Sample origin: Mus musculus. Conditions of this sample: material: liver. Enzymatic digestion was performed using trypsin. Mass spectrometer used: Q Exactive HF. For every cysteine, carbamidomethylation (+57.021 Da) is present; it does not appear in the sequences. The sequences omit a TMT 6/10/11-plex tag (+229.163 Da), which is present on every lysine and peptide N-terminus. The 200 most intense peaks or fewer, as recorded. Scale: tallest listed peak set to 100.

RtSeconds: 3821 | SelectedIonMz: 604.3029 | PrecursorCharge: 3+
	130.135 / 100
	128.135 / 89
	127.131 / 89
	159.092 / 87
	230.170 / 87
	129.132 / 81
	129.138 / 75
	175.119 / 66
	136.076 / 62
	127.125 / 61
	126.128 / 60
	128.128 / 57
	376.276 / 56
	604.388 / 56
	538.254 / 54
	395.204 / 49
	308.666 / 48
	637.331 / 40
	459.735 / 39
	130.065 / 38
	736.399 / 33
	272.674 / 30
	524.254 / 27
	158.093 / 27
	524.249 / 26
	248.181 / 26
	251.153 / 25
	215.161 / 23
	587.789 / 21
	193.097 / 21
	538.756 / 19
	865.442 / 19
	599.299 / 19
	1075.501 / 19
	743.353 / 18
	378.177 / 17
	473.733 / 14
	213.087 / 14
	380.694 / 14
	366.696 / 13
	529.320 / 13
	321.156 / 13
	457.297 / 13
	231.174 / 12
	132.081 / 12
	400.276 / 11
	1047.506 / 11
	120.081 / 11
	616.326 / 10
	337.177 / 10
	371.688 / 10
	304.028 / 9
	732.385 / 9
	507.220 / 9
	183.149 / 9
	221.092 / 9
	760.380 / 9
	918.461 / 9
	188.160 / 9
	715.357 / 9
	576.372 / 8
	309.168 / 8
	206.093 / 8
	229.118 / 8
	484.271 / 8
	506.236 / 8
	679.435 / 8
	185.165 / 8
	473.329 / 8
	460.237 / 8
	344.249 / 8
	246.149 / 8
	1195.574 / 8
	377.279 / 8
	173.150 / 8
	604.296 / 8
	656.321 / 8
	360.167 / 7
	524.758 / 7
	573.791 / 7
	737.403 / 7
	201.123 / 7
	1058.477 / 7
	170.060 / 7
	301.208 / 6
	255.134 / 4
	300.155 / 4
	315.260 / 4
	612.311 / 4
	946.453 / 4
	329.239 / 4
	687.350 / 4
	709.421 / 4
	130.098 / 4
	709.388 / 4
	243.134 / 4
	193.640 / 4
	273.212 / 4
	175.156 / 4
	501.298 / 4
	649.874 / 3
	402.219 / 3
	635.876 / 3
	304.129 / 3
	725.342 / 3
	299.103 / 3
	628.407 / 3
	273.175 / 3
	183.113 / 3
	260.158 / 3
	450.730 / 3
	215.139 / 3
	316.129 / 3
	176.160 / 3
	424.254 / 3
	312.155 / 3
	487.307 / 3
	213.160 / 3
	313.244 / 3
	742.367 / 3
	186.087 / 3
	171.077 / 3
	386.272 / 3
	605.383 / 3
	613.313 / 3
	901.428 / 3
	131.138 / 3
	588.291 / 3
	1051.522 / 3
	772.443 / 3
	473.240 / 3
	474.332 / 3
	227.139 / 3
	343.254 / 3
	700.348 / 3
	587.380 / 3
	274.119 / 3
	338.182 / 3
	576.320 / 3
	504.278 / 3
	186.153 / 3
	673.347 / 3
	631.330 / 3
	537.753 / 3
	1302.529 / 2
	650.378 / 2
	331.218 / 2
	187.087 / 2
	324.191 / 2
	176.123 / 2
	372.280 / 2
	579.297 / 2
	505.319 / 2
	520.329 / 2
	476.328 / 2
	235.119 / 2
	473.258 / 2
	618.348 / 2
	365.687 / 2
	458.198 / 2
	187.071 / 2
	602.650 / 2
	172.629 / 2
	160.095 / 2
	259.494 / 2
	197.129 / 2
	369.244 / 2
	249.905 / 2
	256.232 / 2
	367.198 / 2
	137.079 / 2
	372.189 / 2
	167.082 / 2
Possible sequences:
- RDDGSWEVIEGYR: firm
Mods: only the fixed ones
Monoisotopic mass: 1809.8849 Da
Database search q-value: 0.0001
Source protein: Glutamate dehydrogenase 1, mitochondrial (Glud1, P26443)
Neutral mass: 1809.887 Da
Peak labels:
  175.119 y1
  395.204 y3
  524.249 y4
  637.331 y5
  736.399 y6
  865.442 y7
  1051.522 y8
  1195.574 y10
  386.272 b1
  193.640 b1++
  501.298 b2
  251.153 b2++
  616.326 b3
  308.666 b3++
  673.347 b4
  337.177 b4++
  760.380 b5
  380.694 b5++
  946.453 b6
  473.733 b6++
  1075.501 b7
  538.254 b7++
  587.789 b8++
  158.093 y1-NH3
  321.156 y2-NH3
  378.177 y3-NH3
  506.236 y4-H2O
  507.220 y4-NH3
  484.271 b2-NH3
  599.299 b3-NH3
  300.155 b3-NH3++
  656.321 b4-NH3
  742.367 b5-H2O
  743.353 b5-NH3
  371.688 b5-H2O++
  1058.477 b7-NH3
  732.385 a5
  918.461 a6
  1047.506 a7
  185.165 internal VI-CO
  187.071 internal EG
  193.097 internal GY-CO
  201.123 internal EV-CO
  213.160 internal VI
  215.139 internal IE-CO
  221.092 internal GY
  229.118 internal EV
  243.134 internal IE
  274.119 internal SW
  316.129 internal WE
  136.076 Y immonium
  159.092 W immonium
  230.170 whole tag
  126.128 tag reporter
  127.125 tag reporter
  127.131 tag reporter
  128.128 tag reporter
  128.135 tag reporter
  129.132 tag reporter
  129.138 tag reporter
  130.135 tag reporter
  131.138 tag reporter
  137.079 Y immonium isotope
  160.095 W immonium isotope
  176.123 y1 isotope
  231.174 whole tag isotope
  309.168 b3++ isotope
  372.189 b5-H2O++ isotope
  538.756 b7++ isotope
  588.291 b8++ isotope
  737.403 y6 isotope